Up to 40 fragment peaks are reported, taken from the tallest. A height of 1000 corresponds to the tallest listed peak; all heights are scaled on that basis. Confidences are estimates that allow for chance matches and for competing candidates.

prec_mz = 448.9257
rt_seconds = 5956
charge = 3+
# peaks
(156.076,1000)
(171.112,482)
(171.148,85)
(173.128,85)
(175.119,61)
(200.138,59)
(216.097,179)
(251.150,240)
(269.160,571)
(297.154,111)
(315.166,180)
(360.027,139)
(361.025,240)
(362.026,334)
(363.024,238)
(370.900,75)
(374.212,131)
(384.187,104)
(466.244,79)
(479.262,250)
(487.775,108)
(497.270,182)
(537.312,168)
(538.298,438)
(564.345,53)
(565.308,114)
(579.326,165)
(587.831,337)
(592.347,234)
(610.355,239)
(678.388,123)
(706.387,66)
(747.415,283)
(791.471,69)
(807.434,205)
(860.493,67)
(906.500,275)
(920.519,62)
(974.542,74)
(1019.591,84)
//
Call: AVVTNLHLLDLH, 99%
Modifications: none
Elemental formula: C61H101N17O17
Calculated monoisotopic mass: 1343.7561 Da
Error: -0.6 ppm
Explained intensity: 65%
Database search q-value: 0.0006
Neutral mass: 1343.755 Da
Explained peaks: 156.076 is y_1 | 171.112 is b_2 | 216.097 is int(TN) | 251.150 is y_2-H2O | 269.160 is y_2 | 297.154 is int(VTN-H2O) | 315.166 is int(VTN) | 374.212 is y_6++ | 384.187 is y_3 | 479.262 is y_4-H2O | 487.775 is y_8++ | 497.270 is y_4 | 538.298 is y_9++ | 587.831 is y_10++ | 592.347 is y_5-H2O | 610.355 is y_5 | 747.415 is y_6 | 860.493 is y_7 | 974.542 is y_8

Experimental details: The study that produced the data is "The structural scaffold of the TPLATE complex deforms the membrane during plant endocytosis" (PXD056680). The specimen is from Arabidopsis thaliana. The peptides result from digestion with trypsin.